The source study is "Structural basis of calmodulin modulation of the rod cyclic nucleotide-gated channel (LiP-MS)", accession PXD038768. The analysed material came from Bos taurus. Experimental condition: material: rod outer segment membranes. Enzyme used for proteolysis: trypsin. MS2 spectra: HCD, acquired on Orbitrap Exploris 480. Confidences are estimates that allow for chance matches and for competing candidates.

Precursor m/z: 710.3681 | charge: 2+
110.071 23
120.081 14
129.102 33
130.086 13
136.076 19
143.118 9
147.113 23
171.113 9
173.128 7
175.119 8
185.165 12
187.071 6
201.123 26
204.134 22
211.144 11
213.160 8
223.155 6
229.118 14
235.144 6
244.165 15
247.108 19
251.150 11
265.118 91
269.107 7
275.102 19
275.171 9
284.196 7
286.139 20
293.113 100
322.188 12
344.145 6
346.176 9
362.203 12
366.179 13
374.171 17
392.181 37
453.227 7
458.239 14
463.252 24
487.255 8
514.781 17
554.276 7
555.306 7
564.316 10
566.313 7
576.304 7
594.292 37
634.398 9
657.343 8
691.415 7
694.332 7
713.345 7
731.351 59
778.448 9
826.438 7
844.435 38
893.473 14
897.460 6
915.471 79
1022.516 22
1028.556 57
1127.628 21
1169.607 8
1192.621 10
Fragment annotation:
147.113	y1 +K
204.134	y2 +G
275.171	y3 +A
362.203	y4 +S
463.252	y5 +T
594.292	y6 +M
731.351	y7 +H
366.179	y7++
844.435	y8 +L
915.471	y9 +A
458.239	y9++
1028.556	y10 +I
514.781	y10++
1127.628	y11 +V
564.316	y11++
293.113	b2 +EY
392.181	b3 +V
576.304	b5 +IA
826.438	b7 +LH
129.102	y1-H2O
130.086	y1-NH3
713.345	y7-H2O
897.460	y9-H2O
555.306	y11-H2O++
275.102	b2-H2O
374.171	b3-H2O
487.255	b4-H2O
265.118	a2
185.165	VI-CO internal
213.160	VI internal
223.155	LH-CO internal
251.150	LH internal
269.107	HM internal
284.196	VIA internal
322.188	ALH internal
453.227	ALHM internal
110.071	immonium H
136.076	immonium Y
Sequence: EYVIALHMTSAGK
Chance of being right: 99%
PTMs: none
Theoretical neutral mass: 1418.7228 Da
Precursor error: -0.8 ppm
Share of listed intensity explained: 76%
Bond coverage: 11 of 12
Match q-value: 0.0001
Precursor neutral mass: 1418.722 Da
Residues the ladder does not order: E1-Y2